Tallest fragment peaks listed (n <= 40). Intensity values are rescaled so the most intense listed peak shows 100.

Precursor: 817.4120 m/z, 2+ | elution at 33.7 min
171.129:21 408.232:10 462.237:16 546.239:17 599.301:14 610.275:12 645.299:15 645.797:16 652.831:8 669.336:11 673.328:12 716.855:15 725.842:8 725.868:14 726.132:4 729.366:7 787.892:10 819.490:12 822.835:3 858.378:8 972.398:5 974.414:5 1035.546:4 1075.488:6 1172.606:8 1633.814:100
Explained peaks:
462.237: b4
599.301: b5
645.299: b11++
645.797: b11++ isotope
716.855: y12-NH3++
1035.546: y9
1172.606: y10
Suggested sequence: AINYHEEDFVAVVK
Est. probability: 0.90
Modified residues: none; Chemical formula: C75H112N18O23; Calculated monoisotopic mass: 1632.8148 Da; Matched intensity: 24%; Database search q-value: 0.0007; Protein: Alcohol dehydrogenase, zinc-containing (BruAb1_1723, Q57BE2); Location: 196-209; Protein's organism: Brucella abortus; Observed mass: 1632.809 Da

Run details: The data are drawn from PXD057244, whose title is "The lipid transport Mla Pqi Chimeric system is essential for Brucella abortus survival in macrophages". Species sampled: Brucella abortus. Sample conditions: material: cell lysate; extract: Strep-tag affinity pull-down of MpcA (MagStrep XT beads). Proteins were digested with trypsin. Source instrument: timsTOF Pro.